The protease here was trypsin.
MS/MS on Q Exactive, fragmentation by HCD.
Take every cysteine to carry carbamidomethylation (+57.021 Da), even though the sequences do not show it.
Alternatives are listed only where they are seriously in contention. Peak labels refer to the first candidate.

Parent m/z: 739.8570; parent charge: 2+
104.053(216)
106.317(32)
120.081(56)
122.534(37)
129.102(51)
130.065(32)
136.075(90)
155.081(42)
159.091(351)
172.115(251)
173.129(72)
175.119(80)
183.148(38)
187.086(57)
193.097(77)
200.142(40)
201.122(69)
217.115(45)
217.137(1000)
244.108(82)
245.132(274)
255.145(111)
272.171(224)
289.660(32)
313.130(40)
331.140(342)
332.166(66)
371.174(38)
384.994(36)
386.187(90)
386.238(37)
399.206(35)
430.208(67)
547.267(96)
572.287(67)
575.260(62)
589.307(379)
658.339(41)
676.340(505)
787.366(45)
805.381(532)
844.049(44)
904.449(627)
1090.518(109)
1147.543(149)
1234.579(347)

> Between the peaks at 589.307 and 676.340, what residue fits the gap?
With a residue mass of 87.032, serine (S) matches the gap of 87.033.

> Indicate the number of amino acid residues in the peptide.
Residues: 13.

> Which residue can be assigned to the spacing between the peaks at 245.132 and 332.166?
They sit 87.034 apart, and that matches serine (S) (residue mass 87.032).

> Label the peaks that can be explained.
y1 +R at 175.119 | y2 +P at 272.171 | y5 +PGY at 589.307 | y6 +S at 676.340 | y7 +E at 805.381 | y8 +V at 904.449 | y9 +W at 1090.518 | y10 +G at 1147.543 | y11 +S at 1234.579 | b2 +ML at 245.132 | b3 +S at 332.166 | b5 +GW at 575.260 | y2-NH3 at 255.145 | y5-NH3 at 572.287 | y6-H2O at 658.339 | y7-H2O at 787.366 | b4-H2O at 371.174 | a2 at 217.137 | a5 at 547.267 | internal-PG at 155.081 | internal-LS-CO at 173.129 | internal-LS at 201.122 | internal-GW at 244.108 | internal-SGW-H2O at 313.130 | internal-SGW at 331.140 | internal-SGWV at 430.208 | immonium M at 104.053 | immonium Y at 136.075 | immonium W at 159.091

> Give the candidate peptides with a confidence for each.
MLSGWVESPGYPR
Certainty: 99%

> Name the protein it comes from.
Mannan-binding lectin serine protease 2 (LOC106597909, A0A1S3QWE3), residues 18 to 30.

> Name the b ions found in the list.
b2, b3 and b5.

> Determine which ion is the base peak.
It is a2 at m/z 217.137: the first 2 residues (ML), charge 1+, minus CO.